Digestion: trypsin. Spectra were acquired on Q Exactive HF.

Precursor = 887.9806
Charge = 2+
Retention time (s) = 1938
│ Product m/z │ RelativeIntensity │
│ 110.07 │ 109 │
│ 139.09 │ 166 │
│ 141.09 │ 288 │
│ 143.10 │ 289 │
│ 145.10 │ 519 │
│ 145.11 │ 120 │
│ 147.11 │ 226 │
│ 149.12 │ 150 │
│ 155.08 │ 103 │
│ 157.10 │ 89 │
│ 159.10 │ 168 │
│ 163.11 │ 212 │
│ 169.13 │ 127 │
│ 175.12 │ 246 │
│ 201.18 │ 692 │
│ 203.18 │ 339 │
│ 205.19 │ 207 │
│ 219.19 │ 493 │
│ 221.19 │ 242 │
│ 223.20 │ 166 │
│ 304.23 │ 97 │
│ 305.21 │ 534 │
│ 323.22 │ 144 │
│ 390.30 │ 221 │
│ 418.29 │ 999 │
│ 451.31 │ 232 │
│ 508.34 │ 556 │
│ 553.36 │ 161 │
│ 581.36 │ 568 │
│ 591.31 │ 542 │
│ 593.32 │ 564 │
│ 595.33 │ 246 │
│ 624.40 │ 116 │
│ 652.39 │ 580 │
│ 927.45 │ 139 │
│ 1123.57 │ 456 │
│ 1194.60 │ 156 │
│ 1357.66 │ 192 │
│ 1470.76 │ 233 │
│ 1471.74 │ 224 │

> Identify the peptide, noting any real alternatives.
1) (+304.21)-IYAPVC(+57.02)GSDGK(+304.21), 99%

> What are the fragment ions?
305.21 (intact tag); 390.30 (a1); 418.29 (b1); 451.31 (y1); 508.34 (y2); 553.36 (a2); 581.36 (b2); 624.40 (a3); 652.39 (b3); 927.45 (y6); 1123.57 (y8); 1194.60 (y9); 1357.66 (y10)